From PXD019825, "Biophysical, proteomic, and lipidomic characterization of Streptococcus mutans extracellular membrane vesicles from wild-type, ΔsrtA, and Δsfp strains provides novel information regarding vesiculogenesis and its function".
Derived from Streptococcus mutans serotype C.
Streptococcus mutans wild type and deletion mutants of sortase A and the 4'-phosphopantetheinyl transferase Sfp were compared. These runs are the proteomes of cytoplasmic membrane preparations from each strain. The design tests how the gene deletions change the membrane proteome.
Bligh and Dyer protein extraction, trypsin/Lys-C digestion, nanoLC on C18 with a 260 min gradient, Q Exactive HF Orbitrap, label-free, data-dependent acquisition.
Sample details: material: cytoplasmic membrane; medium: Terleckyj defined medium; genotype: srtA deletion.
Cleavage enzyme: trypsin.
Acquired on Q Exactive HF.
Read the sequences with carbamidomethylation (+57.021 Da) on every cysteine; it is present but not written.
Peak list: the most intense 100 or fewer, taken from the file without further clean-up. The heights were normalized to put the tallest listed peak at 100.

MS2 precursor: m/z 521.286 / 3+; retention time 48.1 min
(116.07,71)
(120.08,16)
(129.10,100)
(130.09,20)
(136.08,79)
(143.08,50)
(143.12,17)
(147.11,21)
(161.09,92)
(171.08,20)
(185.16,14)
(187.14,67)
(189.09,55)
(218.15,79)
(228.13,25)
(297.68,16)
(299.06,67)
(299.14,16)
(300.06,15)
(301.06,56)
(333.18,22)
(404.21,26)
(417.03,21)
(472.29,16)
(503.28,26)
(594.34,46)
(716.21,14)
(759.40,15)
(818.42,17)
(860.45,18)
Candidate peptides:
- STLNSLKDSIVAN[+0.9840]AK - 99%
PTMs: deamidation on N13 | Calculated monoisotopic mass: 1560.8359 Da | Residues whose order the peaks leave open: S1-T2, L3-K7, D8-I10
Annotation:
129.10 y(1)-H2O
130.09 y(1)-NH3
147.11 y(1)
161.09 a(2)
171.08 b(2)-H2O
189.09 b(2)
218.15 y(2)
333.18 y(3)
404.21 y(4)
503.28 y(5)
818.42 y(8)